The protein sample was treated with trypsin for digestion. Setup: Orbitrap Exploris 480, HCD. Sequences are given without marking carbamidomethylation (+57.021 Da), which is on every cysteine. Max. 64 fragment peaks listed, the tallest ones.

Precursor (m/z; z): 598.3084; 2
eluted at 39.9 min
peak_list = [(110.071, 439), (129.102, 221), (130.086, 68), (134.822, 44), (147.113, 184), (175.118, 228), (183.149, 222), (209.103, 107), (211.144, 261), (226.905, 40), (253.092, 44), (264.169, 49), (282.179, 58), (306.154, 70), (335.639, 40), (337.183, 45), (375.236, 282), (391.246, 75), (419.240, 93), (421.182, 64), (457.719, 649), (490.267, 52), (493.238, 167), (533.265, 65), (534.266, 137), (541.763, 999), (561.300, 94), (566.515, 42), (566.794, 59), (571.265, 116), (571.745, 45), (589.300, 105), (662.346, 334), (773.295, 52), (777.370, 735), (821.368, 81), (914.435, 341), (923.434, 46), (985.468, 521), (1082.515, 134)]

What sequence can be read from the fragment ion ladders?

Precursor m/z = 598.3084, charge = 2+, neutral mass = 1194.602 Da.

Take water plus a proton (19.018) as the start and read the y series from the C-terminus:
y1 175.118: +156.100 = R
y3 375.236: +200.118 = perhaps L/I + S, or T + V (order unknown)
y4 490.267: +115.031 = D
y5 561.300: +71.033 = A
y6 662.346: +101.046 = T
y7 777.370: +115.024 = D
y8 914.435: +137.065 = H
y9 985.468: +71.033 = A
y10 1082.515: +97.047 = P
What remains between the final y ion and the whole peptide (MH+)? 113.09 = L/I

Beginning at a proton (1.007), read the b ions from the N-terminus:
b2 211.144: +210.137 = perhaps L/I + P (order unknown)
b3 282.179: +71.035 = A
b4 419.240: +137.061 = H
b5 534.266: +115.026 = D
b ion 821.368: +287.102 = a gap that this step does not resolve
The last b ion falls 356.23 short of MH+ minus water, which corresponds to a gap that this step does not resolve

Result: LPAHDTAD[200.118]R, incomplete where a mass is shown. Read L as L or I.

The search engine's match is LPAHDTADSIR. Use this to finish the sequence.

SI accounts for the 200.118 gap (calc. 200.116).
Whole peptide: calculated 1194.599 Da, measured 1194.602.

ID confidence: 0.99
Ions assigned:
  110.071 imm(H)
  175.118 y1
  183.149 a2
  209.103 int AH
  211.144 b2
  253.092 int HD
  264.169 b3-H2O
  282.179 b3
  306.154 int PAH
  375.236 y3
  391.246 a4
  419.240 b4
  421.182 int PAHD
  457.719 y8²⁺
  490.267 y4
  493.238 y9²⁺
  534.266 b5
  541.763 y10²⁺
  561.300 y5
  589.300 p-H2O²⁺
  662.346 y6
  777.370 y7
  821.368 b8
  914.435 y8
  985.468 y9
  1082.515 y10